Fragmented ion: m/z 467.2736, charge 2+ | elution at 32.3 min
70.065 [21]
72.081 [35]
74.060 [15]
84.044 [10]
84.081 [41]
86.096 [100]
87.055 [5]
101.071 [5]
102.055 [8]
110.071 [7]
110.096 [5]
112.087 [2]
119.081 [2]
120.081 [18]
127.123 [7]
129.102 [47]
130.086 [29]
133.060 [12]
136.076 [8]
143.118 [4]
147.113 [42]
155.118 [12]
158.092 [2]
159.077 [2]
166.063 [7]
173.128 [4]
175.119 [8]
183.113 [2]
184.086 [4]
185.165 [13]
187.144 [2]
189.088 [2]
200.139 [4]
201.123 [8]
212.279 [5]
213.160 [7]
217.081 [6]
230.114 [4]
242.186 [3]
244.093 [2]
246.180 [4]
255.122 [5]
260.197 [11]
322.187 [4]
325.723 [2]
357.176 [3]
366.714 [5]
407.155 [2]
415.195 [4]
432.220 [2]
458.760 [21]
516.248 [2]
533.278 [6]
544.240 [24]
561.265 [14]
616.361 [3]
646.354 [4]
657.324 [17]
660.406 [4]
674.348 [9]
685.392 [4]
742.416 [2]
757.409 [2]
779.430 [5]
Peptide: [Delta:H(2)C(2)]-KYNELLK 90%
Calculated monoisotopic mass: 932.5331 Da; Precursor error: -0.5 ppm; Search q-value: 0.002; Neutral mass: 932.533 Da; Residues the ladder does not order: none
Interpreted peaks:
84.04	immonium E-18
84.08	immonium K-17
86.10	immonium L/I
87.06	immonium N
102.06	immonium E
127.12	a1
129.10	y1-18
130.09	y1-17
136.08	immonium Y
147.11	y1
155.12	b1
242.19	y2-18
244.09	internal NE
260.20	y2
357.18	internal NEL
407.16	internal YNE
415.20	b3-17
432.22	b3
458.76	parent-17^2
544.24	b4-17
561.27	b4
616.36	y5
646.35	a5
657.32	b5-17
674.35	b5
779.43	y6

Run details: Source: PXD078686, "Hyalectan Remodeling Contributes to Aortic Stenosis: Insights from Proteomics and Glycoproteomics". Species of origin: Homo sapiens. Sample conditions: material: aortic valve leaflet; extract: 4 M guanidine hydrochloride extract (core matrisome), deglycosylated. Cleaved with trypsin. Precursors were fragmented using HCD; instrument: Q Exactive HF.